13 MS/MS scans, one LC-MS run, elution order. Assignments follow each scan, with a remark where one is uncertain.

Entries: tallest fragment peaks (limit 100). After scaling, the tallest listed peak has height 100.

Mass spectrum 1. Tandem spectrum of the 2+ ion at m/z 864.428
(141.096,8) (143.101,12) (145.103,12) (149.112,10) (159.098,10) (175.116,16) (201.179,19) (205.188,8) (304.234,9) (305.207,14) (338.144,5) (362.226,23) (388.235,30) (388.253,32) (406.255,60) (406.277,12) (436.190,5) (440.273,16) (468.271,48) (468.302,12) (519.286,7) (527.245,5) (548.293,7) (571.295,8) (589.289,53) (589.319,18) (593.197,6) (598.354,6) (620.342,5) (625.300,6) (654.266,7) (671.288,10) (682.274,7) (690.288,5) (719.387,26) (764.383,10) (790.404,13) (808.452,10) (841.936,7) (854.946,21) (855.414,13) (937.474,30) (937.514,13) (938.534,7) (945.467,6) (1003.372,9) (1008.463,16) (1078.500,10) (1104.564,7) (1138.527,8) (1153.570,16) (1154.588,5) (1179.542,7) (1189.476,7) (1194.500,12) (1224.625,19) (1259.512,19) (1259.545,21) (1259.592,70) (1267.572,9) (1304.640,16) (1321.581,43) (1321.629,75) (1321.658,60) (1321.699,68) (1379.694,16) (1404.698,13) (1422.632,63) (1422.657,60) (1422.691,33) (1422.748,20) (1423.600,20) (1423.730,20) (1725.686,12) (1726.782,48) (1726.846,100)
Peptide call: no peptide assigned

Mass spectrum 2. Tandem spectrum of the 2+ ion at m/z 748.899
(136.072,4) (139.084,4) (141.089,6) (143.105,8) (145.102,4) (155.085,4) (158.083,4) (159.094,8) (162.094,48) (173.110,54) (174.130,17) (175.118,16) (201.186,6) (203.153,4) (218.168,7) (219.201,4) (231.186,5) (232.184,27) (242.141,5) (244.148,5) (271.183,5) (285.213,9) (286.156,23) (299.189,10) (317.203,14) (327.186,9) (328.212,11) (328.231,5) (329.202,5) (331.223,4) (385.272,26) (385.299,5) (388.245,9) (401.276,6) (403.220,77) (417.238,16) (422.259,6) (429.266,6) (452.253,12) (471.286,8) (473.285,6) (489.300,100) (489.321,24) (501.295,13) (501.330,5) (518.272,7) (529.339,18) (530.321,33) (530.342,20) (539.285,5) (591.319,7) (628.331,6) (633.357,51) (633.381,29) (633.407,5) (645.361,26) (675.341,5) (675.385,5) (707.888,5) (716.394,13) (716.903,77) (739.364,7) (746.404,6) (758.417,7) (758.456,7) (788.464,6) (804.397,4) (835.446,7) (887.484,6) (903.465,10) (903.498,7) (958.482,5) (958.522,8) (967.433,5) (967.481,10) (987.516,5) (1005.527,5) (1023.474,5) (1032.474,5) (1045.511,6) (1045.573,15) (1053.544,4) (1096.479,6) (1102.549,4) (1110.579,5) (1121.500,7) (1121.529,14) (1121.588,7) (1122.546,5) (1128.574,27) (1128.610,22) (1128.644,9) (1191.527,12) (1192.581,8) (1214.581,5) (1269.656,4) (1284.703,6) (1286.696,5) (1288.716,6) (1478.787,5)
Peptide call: unknown

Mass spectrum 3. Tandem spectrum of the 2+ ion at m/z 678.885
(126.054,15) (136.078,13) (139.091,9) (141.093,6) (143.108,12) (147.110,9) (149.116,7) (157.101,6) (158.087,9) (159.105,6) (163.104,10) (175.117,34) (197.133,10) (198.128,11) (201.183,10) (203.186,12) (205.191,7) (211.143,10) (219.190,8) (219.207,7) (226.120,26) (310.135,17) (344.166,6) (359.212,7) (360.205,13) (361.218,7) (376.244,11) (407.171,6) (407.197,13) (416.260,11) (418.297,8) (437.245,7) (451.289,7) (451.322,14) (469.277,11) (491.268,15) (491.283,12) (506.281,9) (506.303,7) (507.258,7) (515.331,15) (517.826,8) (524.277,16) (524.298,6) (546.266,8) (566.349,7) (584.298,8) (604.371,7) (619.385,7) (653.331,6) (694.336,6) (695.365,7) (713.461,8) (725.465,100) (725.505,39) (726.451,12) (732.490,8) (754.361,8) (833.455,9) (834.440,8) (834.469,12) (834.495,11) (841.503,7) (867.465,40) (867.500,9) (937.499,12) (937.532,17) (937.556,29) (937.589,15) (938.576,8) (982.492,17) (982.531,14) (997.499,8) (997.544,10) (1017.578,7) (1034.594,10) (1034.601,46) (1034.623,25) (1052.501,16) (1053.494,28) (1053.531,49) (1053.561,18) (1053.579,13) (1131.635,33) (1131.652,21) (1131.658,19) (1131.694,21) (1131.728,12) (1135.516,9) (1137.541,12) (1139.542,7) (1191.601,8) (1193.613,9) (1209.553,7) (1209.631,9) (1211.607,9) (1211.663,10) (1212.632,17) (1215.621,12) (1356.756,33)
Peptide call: none found

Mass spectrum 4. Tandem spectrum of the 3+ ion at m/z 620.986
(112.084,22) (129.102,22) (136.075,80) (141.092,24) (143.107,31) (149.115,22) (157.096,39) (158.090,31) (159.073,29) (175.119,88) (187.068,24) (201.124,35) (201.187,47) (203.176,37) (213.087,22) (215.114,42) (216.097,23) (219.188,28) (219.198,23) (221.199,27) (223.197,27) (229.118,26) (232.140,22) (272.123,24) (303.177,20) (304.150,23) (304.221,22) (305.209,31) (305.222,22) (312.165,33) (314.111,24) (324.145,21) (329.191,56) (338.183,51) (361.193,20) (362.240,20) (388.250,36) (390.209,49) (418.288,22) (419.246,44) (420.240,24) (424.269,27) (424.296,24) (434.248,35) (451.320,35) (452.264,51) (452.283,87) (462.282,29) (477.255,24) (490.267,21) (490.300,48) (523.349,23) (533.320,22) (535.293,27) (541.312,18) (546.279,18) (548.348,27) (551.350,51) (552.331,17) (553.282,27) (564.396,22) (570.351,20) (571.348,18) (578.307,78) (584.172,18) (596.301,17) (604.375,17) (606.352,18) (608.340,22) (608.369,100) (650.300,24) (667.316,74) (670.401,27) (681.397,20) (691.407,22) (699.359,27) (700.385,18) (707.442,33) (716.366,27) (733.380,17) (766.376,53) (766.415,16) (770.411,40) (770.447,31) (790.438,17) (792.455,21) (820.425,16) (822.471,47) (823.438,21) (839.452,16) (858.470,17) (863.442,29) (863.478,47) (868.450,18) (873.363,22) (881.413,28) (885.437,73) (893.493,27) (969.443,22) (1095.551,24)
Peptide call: no reliable match
Several fragments fit a peptide of similar m/z: (itraq8)-FVGVNASDVNYSAGR, 3+, precursor 620.66. Ions: 175.119 [y1], 232.140 [y2], 303.177 [y3], 390.209 [y4], 551.350 [b2], 608.369 [b3], 667.316 [y6], 707.442 [b4], 881.413 [y8]

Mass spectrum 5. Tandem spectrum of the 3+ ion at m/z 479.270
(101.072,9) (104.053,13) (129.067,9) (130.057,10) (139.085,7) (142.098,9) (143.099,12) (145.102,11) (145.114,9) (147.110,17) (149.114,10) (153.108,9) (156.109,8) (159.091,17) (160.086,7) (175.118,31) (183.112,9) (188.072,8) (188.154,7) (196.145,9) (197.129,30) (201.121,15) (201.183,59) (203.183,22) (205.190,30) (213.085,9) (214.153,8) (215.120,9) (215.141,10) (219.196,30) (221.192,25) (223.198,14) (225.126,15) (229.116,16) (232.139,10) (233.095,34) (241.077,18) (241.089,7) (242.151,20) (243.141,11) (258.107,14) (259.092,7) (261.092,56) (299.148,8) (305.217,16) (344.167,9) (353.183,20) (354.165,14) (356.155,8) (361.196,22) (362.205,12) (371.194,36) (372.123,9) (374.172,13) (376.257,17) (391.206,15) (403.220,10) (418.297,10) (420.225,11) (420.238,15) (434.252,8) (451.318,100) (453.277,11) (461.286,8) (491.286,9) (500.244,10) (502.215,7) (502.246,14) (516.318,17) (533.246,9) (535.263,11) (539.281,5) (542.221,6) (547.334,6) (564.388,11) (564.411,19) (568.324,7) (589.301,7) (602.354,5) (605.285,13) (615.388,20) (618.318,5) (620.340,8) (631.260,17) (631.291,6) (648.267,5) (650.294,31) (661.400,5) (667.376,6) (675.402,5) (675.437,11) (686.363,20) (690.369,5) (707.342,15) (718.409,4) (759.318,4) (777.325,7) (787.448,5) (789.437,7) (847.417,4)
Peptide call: no reliable match

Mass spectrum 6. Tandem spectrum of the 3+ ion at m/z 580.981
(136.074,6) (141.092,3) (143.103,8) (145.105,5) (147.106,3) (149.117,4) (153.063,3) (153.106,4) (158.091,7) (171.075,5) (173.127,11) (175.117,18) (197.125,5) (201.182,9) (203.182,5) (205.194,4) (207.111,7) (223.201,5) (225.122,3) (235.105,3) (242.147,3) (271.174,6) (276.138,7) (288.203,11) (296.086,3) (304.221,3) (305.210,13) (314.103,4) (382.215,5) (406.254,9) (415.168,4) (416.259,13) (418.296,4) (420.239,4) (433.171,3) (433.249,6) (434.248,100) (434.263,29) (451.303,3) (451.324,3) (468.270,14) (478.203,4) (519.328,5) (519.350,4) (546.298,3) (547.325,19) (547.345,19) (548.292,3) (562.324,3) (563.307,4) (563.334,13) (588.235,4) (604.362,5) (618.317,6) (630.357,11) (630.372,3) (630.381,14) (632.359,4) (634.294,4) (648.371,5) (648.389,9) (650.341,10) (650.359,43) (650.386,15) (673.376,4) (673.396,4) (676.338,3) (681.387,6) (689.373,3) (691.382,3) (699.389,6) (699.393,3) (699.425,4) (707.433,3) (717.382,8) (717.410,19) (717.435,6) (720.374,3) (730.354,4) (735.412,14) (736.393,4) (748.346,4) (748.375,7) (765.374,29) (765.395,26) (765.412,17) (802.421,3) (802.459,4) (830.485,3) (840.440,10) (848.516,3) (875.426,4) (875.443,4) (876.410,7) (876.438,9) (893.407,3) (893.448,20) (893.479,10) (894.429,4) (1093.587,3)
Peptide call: (itraq8)-YVDTGVLASDLQR - long shot, 35%
Interpreted peaks: 136.074 [Y immonium], 158.091 [y1-NH3], 175.117 [y1], 305.210 [whole tag], 416.259 [y3], 468.270 [b1], 618.317 [y5], 765.412 [b4-H2O], 840.440 [b5]

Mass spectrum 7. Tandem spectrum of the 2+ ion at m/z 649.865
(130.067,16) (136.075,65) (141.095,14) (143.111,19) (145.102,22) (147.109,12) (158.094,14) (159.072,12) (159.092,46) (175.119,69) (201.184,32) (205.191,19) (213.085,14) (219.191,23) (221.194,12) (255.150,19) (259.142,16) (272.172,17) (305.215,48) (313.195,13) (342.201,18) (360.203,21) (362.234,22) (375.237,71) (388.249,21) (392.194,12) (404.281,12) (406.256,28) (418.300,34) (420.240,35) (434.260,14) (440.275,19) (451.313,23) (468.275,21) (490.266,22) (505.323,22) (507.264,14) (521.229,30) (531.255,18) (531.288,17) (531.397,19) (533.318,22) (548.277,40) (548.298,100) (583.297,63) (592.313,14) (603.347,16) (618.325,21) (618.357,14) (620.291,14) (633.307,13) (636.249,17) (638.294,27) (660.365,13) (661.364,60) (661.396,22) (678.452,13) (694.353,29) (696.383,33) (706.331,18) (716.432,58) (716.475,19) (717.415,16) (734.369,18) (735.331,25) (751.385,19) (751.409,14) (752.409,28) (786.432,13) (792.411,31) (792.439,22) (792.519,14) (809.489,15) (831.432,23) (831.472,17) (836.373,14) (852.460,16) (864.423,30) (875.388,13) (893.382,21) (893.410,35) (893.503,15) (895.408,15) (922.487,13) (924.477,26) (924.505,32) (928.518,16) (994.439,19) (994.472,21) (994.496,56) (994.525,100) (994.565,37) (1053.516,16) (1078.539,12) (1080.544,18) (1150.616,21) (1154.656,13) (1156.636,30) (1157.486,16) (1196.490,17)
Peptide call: (itraq8)-YDLLDVTR - likely, 75%
Interpreted peaks: 136.075 [Y immonium], 158.094 [y1-NH3], 175.119 [y1], 259.142 [y2-NH3], 305.215 [whole tag], 342.201 [int DLL], 375.237 [y3], 440.275 [a1], 468.275 [b1], 490.266 [y4], 583.297 [b2], 603.347 [y5], 696.383 [b3], 716.432 [y6], 831.472 [y7], 924.505 [b5]

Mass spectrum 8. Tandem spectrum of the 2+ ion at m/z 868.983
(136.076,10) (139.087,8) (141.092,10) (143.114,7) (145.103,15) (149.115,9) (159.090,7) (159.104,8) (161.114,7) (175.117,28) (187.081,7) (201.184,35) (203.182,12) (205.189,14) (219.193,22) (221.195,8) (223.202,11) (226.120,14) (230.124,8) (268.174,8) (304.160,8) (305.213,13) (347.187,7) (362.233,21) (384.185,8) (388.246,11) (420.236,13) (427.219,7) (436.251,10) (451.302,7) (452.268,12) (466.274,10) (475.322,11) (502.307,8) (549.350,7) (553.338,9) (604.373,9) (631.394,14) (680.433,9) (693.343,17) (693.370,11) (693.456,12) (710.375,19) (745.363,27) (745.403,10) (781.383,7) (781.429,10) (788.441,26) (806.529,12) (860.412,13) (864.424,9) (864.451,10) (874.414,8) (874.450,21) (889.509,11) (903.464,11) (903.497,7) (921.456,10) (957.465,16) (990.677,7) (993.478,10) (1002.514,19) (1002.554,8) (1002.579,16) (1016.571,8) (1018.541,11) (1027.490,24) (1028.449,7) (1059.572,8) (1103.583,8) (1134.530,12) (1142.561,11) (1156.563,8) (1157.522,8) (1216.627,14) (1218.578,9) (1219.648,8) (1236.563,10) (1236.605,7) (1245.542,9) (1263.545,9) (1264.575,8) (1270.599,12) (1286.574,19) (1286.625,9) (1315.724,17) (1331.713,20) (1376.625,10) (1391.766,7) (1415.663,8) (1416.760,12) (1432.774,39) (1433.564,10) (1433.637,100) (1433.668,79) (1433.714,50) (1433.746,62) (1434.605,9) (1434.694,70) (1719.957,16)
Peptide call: none found

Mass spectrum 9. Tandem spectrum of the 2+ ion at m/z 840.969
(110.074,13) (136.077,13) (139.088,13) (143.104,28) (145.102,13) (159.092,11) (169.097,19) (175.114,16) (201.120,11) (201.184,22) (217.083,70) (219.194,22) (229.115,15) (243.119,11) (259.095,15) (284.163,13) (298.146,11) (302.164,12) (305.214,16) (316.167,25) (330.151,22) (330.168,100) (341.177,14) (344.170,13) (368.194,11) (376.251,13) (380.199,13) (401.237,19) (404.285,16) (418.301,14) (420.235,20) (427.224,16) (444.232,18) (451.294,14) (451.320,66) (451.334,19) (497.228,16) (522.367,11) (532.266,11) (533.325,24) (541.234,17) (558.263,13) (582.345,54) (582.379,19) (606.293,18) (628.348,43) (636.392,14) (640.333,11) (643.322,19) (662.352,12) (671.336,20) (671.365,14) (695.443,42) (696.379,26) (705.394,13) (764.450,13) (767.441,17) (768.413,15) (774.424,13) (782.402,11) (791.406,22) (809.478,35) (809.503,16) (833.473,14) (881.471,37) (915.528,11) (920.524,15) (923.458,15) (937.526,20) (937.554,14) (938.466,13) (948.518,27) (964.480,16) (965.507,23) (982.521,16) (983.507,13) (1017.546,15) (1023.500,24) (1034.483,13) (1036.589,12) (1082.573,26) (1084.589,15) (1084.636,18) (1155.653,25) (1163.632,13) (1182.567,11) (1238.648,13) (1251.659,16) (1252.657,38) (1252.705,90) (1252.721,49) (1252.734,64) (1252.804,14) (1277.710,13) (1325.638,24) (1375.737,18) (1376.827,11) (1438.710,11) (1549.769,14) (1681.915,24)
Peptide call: no reliable match

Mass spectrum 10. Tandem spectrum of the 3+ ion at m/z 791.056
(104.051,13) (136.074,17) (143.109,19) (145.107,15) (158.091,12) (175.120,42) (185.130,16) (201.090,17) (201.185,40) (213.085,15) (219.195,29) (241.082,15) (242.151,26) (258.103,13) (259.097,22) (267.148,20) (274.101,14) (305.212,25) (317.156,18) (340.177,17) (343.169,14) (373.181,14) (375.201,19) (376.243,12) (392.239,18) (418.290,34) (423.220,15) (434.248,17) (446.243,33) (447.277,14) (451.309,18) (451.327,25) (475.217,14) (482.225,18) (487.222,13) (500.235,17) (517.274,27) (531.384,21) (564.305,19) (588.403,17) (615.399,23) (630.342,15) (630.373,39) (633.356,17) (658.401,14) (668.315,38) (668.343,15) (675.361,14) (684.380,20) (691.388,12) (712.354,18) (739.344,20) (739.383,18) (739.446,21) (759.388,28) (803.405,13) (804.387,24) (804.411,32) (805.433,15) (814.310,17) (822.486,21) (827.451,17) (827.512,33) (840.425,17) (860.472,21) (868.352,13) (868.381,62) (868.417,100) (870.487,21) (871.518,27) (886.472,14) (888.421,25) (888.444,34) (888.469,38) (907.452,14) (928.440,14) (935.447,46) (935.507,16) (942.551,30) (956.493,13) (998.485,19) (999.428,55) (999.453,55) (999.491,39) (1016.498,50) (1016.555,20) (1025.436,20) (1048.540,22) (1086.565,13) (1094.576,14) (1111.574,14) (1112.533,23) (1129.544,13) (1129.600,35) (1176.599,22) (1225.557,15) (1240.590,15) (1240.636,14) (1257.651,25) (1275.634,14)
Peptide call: no reliable match

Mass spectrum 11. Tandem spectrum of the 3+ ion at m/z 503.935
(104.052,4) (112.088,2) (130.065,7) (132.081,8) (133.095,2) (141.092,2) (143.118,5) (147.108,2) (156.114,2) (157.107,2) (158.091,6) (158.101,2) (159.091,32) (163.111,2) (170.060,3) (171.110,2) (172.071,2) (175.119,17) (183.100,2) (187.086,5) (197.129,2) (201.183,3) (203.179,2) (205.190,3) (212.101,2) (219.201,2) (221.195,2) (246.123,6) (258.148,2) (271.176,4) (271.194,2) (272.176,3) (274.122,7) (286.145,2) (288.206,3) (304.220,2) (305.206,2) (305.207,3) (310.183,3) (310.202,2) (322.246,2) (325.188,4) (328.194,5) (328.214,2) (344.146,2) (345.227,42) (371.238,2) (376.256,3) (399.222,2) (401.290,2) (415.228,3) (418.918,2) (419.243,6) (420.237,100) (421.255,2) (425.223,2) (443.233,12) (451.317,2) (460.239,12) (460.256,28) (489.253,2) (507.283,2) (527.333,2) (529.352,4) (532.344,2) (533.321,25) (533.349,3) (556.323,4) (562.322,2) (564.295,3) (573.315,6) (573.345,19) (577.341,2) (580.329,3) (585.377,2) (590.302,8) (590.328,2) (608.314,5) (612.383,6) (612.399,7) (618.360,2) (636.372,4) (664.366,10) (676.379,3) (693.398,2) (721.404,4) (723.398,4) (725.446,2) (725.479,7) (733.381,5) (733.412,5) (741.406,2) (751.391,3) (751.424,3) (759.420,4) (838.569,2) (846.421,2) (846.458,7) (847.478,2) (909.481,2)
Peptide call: no reliable match

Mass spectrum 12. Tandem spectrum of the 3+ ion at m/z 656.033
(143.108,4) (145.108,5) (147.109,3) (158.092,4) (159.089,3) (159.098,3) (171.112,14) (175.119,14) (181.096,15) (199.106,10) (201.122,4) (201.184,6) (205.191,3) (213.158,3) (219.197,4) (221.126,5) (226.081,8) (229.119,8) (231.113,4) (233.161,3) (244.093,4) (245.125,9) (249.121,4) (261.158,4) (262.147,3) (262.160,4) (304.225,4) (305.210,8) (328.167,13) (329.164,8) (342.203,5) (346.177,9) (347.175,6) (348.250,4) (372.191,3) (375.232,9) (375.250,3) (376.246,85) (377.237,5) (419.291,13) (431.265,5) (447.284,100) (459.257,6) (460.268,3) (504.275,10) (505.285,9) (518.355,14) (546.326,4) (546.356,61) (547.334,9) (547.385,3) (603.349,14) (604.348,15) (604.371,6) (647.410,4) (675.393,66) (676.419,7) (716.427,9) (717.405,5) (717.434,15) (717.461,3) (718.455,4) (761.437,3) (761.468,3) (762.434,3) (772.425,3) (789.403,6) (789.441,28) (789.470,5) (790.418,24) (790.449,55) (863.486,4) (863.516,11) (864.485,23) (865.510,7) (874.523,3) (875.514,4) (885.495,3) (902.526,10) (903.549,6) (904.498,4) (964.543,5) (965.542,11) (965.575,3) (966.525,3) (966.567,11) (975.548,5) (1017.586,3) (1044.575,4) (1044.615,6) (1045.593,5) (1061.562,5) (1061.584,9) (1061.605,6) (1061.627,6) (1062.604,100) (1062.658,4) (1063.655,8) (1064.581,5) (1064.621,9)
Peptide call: none found

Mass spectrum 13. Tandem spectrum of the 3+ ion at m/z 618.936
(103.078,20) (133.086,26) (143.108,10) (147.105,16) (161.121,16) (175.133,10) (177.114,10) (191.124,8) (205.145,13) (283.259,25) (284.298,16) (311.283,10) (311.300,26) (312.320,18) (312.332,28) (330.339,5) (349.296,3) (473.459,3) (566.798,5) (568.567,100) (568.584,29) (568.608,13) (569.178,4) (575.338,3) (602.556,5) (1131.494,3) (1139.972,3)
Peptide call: no peptide assigned

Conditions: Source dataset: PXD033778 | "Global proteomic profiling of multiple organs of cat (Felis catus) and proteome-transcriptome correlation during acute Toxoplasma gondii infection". Material from Felis catus was analysed. Recorded for this sample: time: 7 days post-infection. Protease: trypsin. MS instrument: TripleTOF 5600.